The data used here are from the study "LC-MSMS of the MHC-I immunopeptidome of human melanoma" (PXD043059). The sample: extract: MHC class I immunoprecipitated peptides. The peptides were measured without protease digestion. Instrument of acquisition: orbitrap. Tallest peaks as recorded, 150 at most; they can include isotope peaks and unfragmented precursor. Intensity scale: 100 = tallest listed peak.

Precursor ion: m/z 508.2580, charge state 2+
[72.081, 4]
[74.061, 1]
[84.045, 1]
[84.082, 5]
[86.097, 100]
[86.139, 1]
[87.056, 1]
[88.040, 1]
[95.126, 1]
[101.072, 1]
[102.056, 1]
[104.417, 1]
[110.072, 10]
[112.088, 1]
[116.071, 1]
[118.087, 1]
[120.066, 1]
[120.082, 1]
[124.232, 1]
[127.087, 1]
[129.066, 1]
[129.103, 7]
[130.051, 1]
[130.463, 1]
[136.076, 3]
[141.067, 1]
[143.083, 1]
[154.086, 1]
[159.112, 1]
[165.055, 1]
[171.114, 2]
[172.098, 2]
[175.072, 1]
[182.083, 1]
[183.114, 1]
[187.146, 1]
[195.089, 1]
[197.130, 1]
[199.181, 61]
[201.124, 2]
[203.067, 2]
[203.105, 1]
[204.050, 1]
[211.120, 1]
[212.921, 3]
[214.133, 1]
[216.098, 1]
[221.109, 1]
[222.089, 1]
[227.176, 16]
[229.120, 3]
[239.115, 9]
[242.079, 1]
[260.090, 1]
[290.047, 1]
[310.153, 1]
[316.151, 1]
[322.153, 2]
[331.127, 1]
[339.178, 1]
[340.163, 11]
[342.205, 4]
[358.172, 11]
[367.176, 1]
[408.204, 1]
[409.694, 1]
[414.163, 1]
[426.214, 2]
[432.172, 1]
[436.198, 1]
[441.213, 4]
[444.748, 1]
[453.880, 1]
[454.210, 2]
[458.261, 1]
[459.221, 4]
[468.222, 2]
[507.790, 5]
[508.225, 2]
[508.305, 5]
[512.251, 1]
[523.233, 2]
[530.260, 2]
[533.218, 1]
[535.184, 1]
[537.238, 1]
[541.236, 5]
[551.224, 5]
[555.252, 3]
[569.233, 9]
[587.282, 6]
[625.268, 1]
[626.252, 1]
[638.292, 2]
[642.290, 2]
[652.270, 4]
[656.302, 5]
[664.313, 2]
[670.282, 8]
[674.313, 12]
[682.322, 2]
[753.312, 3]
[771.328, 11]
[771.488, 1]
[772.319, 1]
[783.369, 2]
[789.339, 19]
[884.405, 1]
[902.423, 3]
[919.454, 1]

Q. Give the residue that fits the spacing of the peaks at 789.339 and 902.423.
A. The residue mass of leucine or isoleucine (L/I) is 113.084, which matches the gap of 113.084.

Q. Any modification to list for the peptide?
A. The answer is no.

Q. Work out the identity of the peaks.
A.
mz,ion
120.066,y1 +T
358.172,y3 +HT
459.221,y4 +T
530.260,y5 +A
587.282,y6 +G
674.313,y7 +S
789.339,y8 +D
902.423,y9 +L
227.176,b2 +IL
342.205,b3 +D
102.056,y1-H2O
203.105,y2-H2O
340.163,y3-H2O
441.213,y4-H2O
512.251,y5-H2O
656.302,y7-H2O
771.328,y8-H2O
884.405,y9-H2O
199.181,a2
101.072,internal GA-CO
129.066,internal GA
175.072,internal DS-CO
201.124,internal LD-CO
203.067,internal DS
211.120,internal TH-CO
216.098,internal SGA
229.120,internal LD
239.115,internal TH
242.079,internal DSG-H2O
260.090,internal DSG
310.153,internal ATH
316.151,internal LDS
331.127,internal DSGA
367.176,internal GATH
74.061,Imm-T
86.097,Imm-L/I
88.040,Imm-D
110.072,Imm-H

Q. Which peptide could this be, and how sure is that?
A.
1) ILDSGATHTT (very strong)

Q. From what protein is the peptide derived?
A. Actin-like protein 6A (ACTL6A, O96019), residues 169 to 178.

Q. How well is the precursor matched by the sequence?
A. Error +3.2 ppm vs. calculated m/z 508.2564.

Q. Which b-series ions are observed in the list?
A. b2 and b3.

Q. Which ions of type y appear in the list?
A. y1, y3, y4, y5, y6, y7, y8 and y9.